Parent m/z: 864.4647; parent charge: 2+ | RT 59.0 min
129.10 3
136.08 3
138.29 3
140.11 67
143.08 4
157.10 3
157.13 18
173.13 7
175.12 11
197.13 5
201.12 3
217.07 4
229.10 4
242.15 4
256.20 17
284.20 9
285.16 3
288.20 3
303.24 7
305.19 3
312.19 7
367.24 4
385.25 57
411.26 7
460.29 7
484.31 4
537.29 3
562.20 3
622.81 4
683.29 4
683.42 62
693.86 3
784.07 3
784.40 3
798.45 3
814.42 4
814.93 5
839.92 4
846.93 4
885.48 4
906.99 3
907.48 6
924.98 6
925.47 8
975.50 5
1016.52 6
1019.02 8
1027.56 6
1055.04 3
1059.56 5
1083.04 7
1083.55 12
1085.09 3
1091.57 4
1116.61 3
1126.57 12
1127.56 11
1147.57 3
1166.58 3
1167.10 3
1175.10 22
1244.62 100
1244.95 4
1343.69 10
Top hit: TVK[Propionyl]VPMMSDPQAVLR
How sure: very likely
Modifications: propionylation on K3
Bond coverage: 10 of 14
Observed mass: 1726.915 Da
Fragment annotation:
ion	m/z
y11	1244.62
y6	683.42
b3	385.25
int. VK[Propionyl]-28	256.20
y1	175.12
y12	1343.69
int. VK[Propionyl]	284.20
a2	173.13
y9	1016.52
int. VP	197.13
int. PM	229.10
y8	885.48
b3-18	367.24
b4	484.31
y11^2+	622.81
y7	798.45
y2	288.20
int. PMMSD	562.20
y10	1147.57
b2	201.12

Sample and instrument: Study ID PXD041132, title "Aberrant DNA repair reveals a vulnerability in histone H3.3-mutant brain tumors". Organism(s): Homo sapiens. Sample details: strain: U2OS; material: cells (histone gel bands from total extract). The proteins underwent trypsin digestion. Mass spectrometer: Q Exactive HF. Fragmentation method: HCD.